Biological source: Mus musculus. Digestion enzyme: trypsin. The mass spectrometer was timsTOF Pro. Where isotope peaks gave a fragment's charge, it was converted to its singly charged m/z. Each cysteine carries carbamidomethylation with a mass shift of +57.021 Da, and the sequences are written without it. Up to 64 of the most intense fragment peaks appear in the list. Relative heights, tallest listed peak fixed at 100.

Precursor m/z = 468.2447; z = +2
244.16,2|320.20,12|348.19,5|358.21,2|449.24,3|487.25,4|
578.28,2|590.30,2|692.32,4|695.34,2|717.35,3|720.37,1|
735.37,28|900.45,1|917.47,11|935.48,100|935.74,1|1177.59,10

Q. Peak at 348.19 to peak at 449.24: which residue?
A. The two peaks differ by 101.05; this matches threonine (T), residue mass 101.05.

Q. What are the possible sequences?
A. K(lac)FTENPK
Match confidence: probable

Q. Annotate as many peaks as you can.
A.
y2 244.16
a2 320.20
b2 348.19
y3 358.21
b3 449.24
y4 487.25
b4 578.28
b5 692.32
y6-H2O 717.35
y6 735.37
parent 935.48

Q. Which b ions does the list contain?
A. b2, b3, b4 and b5.

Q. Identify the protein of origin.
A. Hydroxyacyl-coenzyme A dehydrogenase, mitochondrial (Hadh, Q61425), residues 81 to 87.

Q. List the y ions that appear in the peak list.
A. y2, y3, y4 and y6.